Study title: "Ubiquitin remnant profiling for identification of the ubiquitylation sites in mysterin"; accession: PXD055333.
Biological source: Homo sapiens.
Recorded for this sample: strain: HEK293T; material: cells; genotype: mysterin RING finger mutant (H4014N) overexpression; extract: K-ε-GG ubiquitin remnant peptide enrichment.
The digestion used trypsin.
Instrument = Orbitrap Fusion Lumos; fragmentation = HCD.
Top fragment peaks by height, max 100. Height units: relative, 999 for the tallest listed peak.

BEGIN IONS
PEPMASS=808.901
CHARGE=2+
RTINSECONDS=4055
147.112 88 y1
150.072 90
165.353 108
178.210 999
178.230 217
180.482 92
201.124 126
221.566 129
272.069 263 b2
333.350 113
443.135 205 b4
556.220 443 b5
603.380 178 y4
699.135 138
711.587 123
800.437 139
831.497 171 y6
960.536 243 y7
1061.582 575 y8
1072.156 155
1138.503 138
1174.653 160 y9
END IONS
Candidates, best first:
1. (pyro)-QC(cam)GNLTEDLK(gg)TIK (prob. 98%)
Modifications: cyclisation to pyroglutamate on the N-terminus, carbamidomethylation on C2 and a diglycine remnant of ubiquitin on K10
Formula: C67H113N19O25S
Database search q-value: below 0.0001
Taxon: Homo sapiens